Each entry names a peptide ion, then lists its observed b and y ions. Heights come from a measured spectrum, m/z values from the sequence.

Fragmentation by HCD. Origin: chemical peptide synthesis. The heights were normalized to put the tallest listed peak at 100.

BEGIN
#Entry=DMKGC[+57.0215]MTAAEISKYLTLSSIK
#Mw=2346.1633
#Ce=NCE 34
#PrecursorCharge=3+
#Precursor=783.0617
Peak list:
m/z 147.113, int 100, ion y1; m/z 247.075, int 12, ion b2; m/z 260.197, int 42, ion y2; m/z 347.229, int 24, ion y3;
m/z 432.191, int 14, ion b4; m/z 434.261, int 27, ion y4; m/z 547.345, int 17, ion y5; m/z 570.337, int 7, ion y10 2+;
m/z 592.222, int 13, ion b5; m/z 648.393, int 43, ion y6; m/z 723.262, int 11, ion b6; m/z 726.919, int 8, ion y13 2+;
m/z 761.477, int 28, ion y7; m/z 812.961, int 10, ion y15 2+; m/z 924.540, int 63, ion y8; m/z 966.384, int 13, ion b9;
m/z 1052.635, int 16, ion y9; m/z 1095.427, int 19, ion b10; m/z 1139.667, int 37, ion y10; m/z 1208.511, int 10, ion b11;
m/z 1252.751, int 17, ion y11; m/z 1381.794, int 7, ion y12
END

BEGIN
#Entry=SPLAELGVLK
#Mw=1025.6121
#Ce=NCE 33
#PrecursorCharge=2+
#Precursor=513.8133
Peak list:
m/z 147.113, int 19, ion y1; m/z 185.092, int 49, ion b2; m/z 260.197, int 18, ion y2; m/z 298.176, int 22, ion b3;
m/z 359.265, int 3, ion y3; m/z 369.213, int 10, ion b4; m/z 416.287, int 15, ion y4; m/z 421.771, int 3, ion y8 2+;
m/z 470.297, int 63, ion y9 2+; m/z 498.256, int 4, ion b5; m/z 529.371, int 22, ion y5; m/z 611.340, int 2, ion b6;
m/z 658.413, int 33, ion y6; m/z 668.361, int 2, ion b7; m/z 729.451, int 100, ion y7; m/z 767.430, int 4, ion b8;
m/z 842.535, int 67, ion y8; m/z 939.587, int 4, ion y9
END

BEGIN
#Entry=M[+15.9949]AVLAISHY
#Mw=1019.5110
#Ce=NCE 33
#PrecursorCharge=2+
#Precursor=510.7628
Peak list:
m/z 182.081, int 10, ion y1; m/z 219.080, int 86, ion b2; m/z 318.148, int 100, ion b3; m/z 319.140, int 81, ion y2;
m/z 352.192, int 2, ion y6 2+; m/z 406.172, int 72, ion y3; m/z 431.232, int 4, ion b4; m/z 519.256, int 33, ion y4;
m/z 590.293, int 64, ion y5; m/z 615.353, int 2, ion b6; m/z 702.385, int 2, ion b7; m/z 703.377, int 87, ion y6;
m/z 802.446, int 43, ion y7; m/z 873.483, int 14, ion y8
END

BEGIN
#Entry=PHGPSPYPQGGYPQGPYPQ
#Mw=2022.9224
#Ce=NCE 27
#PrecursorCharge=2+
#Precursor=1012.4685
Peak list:
m/z 147.076, int 6, ion y1; m/z 235.119, int 4, ion b2; m/z 244.129, int 100, ion y2; m/z 407.193, int 4, ion y3;
m/z 476.225, int 4, ion b5; m/z 504.245, int 7, ion y4; m/z 561.267, int 16, ion y5; m/z 619.783, int 3, ion b12 2+;
m/z 689.325, int 1, ion y6; m/z 732.339, int 4, ion b14 2+; m/z 736.341, int 20, ion b7; m/z 760.849, int 11, ion b15 2+;
m/z 786.378, int 38, ion y7; m/z 809.376, int 5, ion b16 2+; m/z 833.394, int 2, ion b8; m/z 890.908, int 21, ion b17 2+;
m/z 939.434, int 3, ion b18 2+; m/z 949.441, int 2, ion y8; m/z 961.453, int 6, ion b9; m/z 1006.463, int 1, ion y9;
m/z 1018.474, int 4, ion b10; m/z 1063.484, int 2, ion y10; m/z 1075.496, int 5, ion b11; m/z 1238.559, int 49, ion b12;
m/z 1288.596, int 10, ion y12; m/z 1335.612, int 3, ion b13; m/z 1463.670, int 24, ion b14; m/z 1520.692, int 14, ion b15;
m/z 1548.712, int 2, ion y14; m/z 1780.808, int 25, ion b17
END

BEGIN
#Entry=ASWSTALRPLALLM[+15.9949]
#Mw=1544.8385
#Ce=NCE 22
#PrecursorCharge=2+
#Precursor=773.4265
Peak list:
m/z 166.053, int 63, ion y1; m/z 279.137, int 100, ion y2; m/z 392.221, int 20, ion y3; m/z 432.188, int 4, ion b4;
m/z 463.258, int 10, ion y4; m/z 577.819, int 6, ion b11 2+; m/z 604.273, int 4, ion b6; m/z 634.362, int 22, ion b12 2+;
m/z 673.395, int 37, ion y6; m/z 690.904, int 16, ion b13 2+; m/z 694.392, int 8, ion y12 2+; m/z 717.357, int 4, ion b7;
m/z 829.496, int 22, ion y7; m/z 873.458, int 41, ion b8; m/z 942.581, int 16, ion y8; m/z 1013.618, int 10, ion y9;
m/z 1083.595, int 10, ion b10; m/z 1114.665, int 8, ion y10; m/z 1154.632, int 18, ion b11; m/z 1201.697, int 8, ion y11;
m/z 1267.716, int 31, ion b12; m/z 1380.800, int 20, ion b13
END

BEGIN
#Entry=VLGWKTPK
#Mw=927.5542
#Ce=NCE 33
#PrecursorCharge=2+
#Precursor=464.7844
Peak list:
m/z 147.113, int 43, ion y1; m/z 213.160, int 21, ion b2; m/z 244.166, int 35, ion y2; m/z 270.181, int 5, ion b3;
m/z 330.197, int 5, ion y5 2+; m/z 345.213, int 29, ion y3; m/z 358.708, int 13, ion y6 2+; m/z 415.250, int 27, ion y7 2+;
m/z 456.261, int 3, ion b4; m/z 473.308, int 8, ion y4; m/z 659.388, int 9, ion y5; m/z 685.403, int 4, ion b6;
m/z 716.409, int 100, ion y6; m/z 829.493, int 23, ion y7
END

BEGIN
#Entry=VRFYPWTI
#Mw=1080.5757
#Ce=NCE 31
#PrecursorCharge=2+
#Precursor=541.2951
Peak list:
m/z 132.102, int 42, ion y1; m/z 233.150, int 63, ion y2; m/z 256.177, int 10, ion b2; m/z 332.184, int 11, ion b5 2+;
m/z 403.245, int 10, ion b3; m/z 475.748, int 4, ion b7 2+; m/z 566.309, int 100, ion b4; m/z 663.361, int 11, ion b5;
m/z 849.441, int 90, ion b6; m/z 950.488, int 39, ion b7
END